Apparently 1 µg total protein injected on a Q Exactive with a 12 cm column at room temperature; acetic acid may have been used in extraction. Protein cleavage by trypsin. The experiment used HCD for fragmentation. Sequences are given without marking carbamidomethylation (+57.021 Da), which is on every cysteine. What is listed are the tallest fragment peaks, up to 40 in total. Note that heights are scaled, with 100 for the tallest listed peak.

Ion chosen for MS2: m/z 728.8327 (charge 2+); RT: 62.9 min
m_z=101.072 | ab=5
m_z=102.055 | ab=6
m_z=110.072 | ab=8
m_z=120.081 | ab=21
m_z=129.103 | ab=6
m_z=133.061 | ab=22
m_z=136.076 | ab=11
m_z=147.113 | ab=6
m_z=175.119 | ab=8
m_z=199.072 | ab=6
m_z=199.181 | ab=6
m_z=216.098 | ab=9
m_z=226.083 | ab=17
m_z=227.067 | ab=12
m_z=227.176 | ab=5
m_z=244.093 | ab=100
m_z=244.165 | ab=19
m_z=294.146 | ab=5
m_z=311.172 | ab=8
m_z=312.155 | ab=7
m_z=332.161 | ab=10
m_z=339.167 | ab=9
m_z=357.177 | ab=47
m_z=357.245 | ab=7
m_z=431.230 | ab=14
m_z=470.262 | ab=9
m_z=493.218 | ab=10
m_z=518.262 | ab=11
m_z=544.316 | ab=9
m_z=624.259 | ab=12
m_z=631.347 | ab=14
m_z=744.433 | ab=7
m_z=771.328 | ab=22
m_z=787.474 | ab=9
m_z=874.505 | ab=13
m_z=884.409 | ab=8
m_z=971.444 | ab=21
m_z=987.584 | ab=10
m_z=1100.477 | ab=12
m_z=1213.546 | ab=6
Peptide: ENLESLFMSCAR (99%)
Monoisotopic mass: 1455.6486 Da
Bonds covered: 8 of 11
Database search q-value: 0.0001
Identified fragments: a1 (102.055), F immonium (120.081), y1 (175.119), a2 (216.098), b2-H2O (226.083), b2-NH3 (227.067), b2 (244.093), b3-H2O (339.167), b3 (357.177), y4 (493.218), y5 (624.259), y6 (771.328), y7 (884.409), y8 (971.444), y9 (1100.477)
Probably mixed in: DQLLLSPAYVIPK, charge 2, m/z 728.93; its peaks: y1 (147.113), y2 (244.165), b4 (470.262), y7 (787.474), y8 (874.505), y9 (987.584)